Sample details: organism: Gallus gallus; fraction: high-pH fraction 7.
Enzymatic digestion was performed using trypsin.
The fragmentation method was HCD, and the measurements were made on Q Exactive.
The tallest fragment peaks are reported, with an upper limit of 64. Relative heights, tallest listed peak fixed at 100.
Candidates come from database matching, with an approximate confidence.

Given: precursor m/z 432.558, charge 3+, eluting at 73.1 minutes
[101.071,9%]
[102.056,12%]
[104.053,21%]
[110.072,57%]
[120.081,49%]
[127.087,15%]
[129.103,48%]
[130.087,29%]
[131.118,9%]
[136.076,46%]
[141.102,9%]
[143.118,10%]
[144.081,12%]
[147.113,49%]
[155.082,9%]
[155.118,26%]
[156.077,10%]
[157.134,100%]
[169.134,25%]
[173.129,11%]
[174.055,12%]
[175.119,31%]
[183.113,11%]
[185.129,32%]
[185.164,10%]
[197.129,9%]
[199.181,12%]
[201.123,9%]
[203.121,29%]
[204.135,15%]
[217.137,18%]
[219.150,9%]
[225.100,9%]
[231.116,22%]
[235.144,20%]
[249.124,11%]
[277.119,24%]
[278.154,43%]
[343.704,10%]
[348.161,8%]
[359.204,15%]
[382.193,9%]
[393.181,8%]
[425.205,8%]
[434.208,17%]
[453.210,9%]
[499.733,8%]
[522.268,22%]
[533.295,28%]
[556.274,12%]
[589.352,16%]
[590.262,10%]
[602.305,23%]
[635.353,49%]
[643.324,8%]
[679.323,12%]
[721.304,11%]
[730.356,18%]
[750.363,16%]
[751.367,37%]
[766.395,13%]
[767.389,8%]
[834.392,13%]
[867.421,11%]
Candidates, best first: {"ALLMHSHIDMK": "very high, 99%"}
Mods: none | Molecular formula: C56H94N16O15S2 | Bonds covered: 8 of 10 | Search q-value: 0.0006 | From protein: TruB pseudouridine synthase family member 2 (TRUB2, F1NEP1) | Protein positions: 258-268 | Taxon: Gallus gallus | Precursor neutral mass: 1294.652 Da
Peak assignments: 157.134 = a2; 110.072 = imm. H; 147.113 = y1; 129.103 = y1-H2O; 278.154 = y2; 185.129 = b2; 130.087 = y1-NH3; 104.053 = imm. M; 730.356 = y6; 434.208 = y7 2+; 556.274 = y9 2+; 867.421 = y7; 382.193 = int. LMH; 453.210 = int. SHID; 499.733 = y8 2+; 643.324 = y5; 393.181 = y3; 425.205 = y7-H2O 2+